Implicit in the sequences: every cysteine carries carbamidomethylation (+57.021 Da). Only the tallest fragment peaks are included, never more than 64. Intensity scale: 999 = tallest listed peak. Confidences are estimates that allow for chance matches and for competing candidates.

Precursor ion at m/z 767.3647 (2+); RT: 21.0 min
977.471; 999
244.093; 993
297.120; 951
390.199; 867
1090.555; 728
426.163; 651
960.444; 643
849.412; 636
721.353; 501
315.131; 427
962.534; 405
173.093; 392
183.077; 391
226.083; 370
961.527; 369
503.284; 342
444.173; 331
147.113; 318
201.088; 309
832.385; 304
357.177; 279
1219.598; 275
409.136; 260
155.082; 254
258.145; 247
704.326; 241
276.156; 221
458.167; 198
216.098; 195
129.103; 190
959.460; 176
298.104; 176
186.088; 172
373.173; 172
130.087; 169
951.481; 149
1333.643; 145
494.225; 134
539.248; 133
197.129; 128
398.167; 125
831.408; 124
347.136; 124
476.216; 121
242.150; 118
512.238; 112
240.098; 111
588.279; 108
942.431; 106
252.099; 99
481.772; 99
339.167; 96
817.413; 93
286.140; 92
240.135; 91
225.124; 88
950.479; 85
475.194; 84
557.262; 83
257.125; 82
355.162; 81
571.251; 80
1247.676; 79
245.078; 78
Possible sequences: {"EANELQQW[Dioxidation]INEK": "strong"}
Mods: dioxidation on W8
Calculated mass: 1532.7107 Da
Precursor mass error: +2.7 ppm
Explained intensity: 80%
From protein: Spectrin alpha chain, non-erythrocytic 1 (SPTAN1, Q13813)
Observed mass: 1532.715 Da
Stretches of unproven order: E1-A2
Interpreted peaks:
- 129.103: y1-H2O
- 130.087: y1-NH3
- 147.113: y1
- 173.093: a2
- 183.077: b2-H2O
- 186.088: int AN
- 201.088: b2
- 216.098: int NE-CO
- 226.083: int NE-H2O
- 242.150: int LQ
- 244.093: int NE
- 257.125: int QQ
- 258.145: y2-H2O
- 276.156: y2
- 297.120: b3-H2O
- 298.104: b3-NH3
- 315.131: b3
- 339.167: int NEL-H2O
- 347.136: int QW[Dioxidation]
- 357.177: int NEL
- 373.173: y3-NH3
- 390.199: y3
- 426.163: b4-H2O
- 444.173: b4
- 475.194: int QQW[Dioxidation]
- 503.284: y4
- 539.248: b5-H2O
- 557.262: b5
- 588.279: int LQQW[Dioxidation]
- 704.326: y5-NH3
- 721.353: y5
- 831.408: y6-H2O
- 832.385: y6-NH3
- 849.412: y6
- 959.460: y7-H2O
- 960.444: y7-NH3
- 977.471: y7
- 1090.555: y8
- 1219.598: y9
- 1333.643: y10

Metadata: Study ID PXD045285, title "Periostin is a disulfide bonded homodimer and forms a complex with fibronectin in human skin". Sample from Homo sapiens. Experimental condition: material: skin; fraction: upper gel band. The sample was digested using trypsin. Fragmentation was carried out by HCD, with Orbitrap Eclipse as the instrument.